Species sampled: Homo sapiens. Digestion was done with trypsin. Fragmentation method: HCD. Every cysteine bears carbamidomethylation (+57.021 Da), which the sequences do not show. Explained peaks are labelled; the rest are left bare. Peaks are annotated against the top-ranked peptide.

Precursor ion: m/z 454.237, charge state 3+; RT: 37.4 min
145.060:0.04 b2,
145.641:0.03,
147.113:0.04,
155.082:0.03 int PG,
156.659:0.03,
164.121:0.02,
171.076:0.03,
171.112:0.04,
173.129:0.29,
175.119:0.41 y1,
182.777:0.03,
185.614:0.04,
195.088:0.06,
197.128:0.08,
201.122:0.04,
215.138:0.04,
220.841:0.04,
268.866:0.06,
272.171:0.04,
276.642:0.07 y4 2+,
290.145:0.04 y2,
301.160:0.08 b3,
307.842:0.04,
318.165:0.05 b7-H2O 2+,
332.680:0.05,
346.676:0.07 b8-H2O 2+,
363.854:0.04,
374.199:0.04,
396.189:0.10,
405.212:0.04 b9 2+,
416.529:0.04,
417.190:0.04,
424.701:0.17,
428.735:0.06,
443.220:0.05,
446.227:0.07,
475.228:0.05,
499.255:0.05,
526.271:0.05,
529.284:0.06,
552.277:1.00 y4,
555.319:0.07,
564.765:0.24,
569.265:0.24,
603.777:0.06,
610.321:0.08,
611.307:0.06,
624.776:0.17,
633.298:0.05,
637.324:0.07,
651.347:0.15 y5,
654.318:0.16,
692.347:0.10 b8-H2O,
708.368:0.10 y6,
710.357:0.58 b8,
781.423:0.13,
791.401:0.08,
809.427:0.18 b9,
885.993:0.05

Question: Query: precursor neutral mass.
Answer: Taking the proton mass 1.00728 off the m/z and then multiplying by 3 gives 1359.689 Da.

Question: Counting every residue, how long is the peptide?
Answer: Length: 13 residues.

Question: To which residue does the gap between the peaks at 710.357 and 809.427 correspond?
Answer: A difference of 99.070 is observed; it matches valine (V), residue mass 99.068.

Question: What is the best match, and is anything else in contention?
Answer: SGRPPGTGVVYDR
Estimated probability: 99%

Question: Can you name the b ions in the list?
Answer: b2, b3, b8 and b9.